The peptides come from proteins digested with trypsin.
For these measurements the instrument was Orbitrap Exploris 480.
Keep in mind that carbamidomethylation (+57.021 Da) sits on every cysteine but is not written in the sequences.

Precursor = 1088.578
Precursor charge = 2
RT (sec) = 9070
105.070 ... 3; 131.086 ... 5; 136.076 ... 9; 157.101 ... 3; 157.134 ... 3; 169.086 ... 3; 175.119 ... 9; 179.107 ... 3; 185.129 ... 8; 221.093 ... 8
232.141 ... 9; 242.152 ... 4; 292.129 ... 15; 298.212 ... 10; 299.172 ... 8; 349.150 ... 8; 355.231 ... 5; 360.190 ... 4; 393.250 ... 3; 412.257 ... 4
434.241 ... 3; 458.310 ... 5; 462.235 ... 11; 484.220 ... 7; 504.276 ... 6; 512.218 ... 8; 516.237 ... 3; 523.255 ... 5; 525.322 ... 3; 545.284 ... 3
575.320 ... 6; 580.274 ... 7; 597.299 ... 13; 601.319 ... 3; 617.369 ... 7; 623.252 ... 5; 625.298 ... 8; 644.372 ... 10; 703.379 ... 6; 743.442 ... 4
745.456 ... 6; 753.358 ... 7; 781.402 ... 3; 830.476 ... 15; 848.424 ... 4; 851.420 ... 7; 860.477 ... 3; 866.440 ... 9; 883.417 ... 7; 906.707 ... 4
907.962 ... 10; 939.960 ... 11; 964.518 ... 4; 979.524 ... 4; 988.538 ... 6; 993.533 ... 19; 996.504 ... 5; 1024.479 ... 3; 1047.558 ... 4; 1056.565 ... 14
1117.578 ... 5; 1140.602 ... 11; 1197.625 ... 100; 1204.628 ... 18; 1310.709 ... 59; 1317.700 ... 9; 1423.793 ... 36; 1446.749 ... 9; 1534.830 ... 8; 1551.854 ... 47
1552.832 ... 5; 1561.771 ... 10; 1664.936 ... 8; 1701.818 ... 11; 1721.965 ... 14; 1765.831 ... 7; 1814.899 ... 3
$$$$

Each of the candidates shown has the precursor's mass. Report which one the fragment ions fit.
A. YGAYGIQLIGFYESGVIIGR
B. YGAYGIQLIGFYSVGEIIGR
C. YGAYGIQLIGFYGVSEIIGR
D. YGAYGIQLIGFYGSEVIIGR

B = YGAYGIQLIGFYSVGEIIGR. Match counts for b and y ions: 19 for A, 21 for B, 19 for C and 19 for D.

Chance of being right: 99%
Annotated peaks:
- Imm-Y, 136.076
- y1, 175.119
- b2, 221.093
- y2, 232.141
- int(IQ), 242.152
- b3, 292.129
- int(GIQ), 299.172
- int(GAYG), 349.150
- int(IQL), 355.231
- int(GIQL), 412.257
- y4, 458.310
- int(YGIQ), 462.235
- a5, 484.220
- b5, 512.218
- a6, 597.299
- b6, 625.298
- y6, 644.372
- y7, 743.442
- b7, 753.358
- y8, 830.476
- b8-H2O, 848.424
- b8, 866.440
- b9, 979.524
- y9, 993.533
- y10, 1140.602
- y11, 1197.625
- y12, 1310.709
- y13, 1423.793
- y14-NH3, 1534.830
- y14, 1551.854
- y15, 1664.936
- b16-NH3, 1701.818
- y16, 1721.965
- b17-NH3, 1814.899